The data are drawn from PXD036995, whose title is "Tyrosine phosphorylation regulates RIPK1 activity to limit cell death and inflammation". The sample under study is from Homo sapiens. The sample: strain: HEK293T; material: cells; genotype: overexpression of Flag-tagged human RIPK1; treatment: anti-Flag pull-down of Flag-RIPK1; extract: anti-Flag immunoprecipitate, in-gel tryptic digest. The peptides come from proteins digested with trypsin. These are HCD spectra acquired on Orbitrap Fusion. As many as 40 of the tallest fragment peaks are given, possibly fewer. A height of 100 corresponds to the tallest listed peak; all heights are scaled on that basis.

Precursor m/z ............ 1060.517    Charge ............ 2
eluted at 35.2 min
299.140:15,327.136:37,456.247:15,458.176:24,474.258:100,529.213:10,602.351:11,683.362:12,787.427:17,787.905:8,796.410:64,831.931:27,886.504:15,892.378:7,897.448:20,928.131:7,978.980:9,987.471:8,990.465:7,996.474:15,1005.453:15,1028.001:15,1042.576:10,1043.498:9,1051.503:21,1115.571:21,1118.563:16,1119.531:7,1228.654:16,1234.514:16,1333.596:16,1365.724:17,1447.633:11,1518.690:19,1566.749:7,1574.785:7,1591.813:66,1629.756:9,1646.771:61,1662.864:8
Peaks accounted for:
474.258  y4+
602.351  y5+
787.427  y7+
886.504  y8+
1115.571  y10+
1228.654  y11+
1365.724  y12+
683.362  y12++
1591.813  y14+
796.410  y14++
1662.864  y15+
831.931  y15++
897.448  y16++
978.980  y17++
327.136  b2+
458.176  b3+
529.213  b4+
892.378  b7+
1005.453  b8+
1234.514  b10+
1333.596  b11+
1447.633  b12+
1518.690  b13+
1646.771  b14+
987.471  b17++
456.247  y4-H2O+
1574.785  y14-NH3+
787.905  y14-NH3++
1629.756  b14-NH3+
299.140  a2+
1051.503  precursor-H2O++
Call: YYMAPEHLNDVNAKPTEK 0.99
Modified residues: none
Explained intensity: 88%
Backbone bonds with an ion: 13 of 17
From protein: Receptor-interacting serine/threonine-protein kinase 1 (RIPK1, Q13546)
Position in protein: 191-208
Organism: Homo sapiens
Observed mass: 2119.019 Da
Peptide ends: one end was not made by the enzyme
Order not fixed by the main ion series: P5-E6, N9-D10, P15-E17